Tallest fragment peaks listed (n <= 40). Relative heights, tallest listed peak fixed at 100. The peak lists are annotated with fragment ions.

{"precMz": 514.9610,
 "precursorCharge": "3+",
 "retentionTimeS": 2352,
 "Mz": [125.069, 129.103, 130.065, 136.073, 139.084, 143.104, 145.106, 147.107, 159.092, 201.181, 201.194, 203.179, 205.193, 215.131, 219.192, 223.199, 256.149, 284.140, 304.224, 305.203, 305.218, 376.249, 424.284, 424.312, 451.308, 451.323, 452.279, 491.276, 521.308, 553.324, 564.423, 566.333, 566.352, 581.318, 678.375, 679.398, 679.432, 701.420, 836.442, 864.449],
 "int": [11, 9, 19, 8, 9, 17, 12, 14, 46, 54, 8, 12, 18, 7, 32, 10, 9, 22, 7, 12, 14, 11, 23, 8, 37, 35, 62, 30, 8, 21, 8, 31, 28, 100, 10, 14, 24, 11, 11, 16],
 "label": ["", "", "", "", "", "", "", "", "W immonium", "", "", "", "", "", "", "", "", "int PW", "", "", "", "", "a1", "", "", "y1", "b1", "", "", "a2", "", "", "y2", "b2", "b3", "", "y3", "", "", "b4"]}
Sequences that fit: {"(itraq8)-FEPWLDK(itraq8)": "99%"}
Intensity explained: 46%

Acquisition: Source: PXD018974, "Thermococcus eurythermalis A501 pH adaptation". Sampled organism(s): Thermococcus eurythermalis. Experimental condition: strain: A501; material: cells; medium: Thermococcales rich medium; time: mid-exponential phase; mixed conditions: pH 4, pH 7 (control), pH 9; genome: CP008887-CP008888. Enzymatic digestion was performed using trypsin. The instrument used was TripleTOF 5600.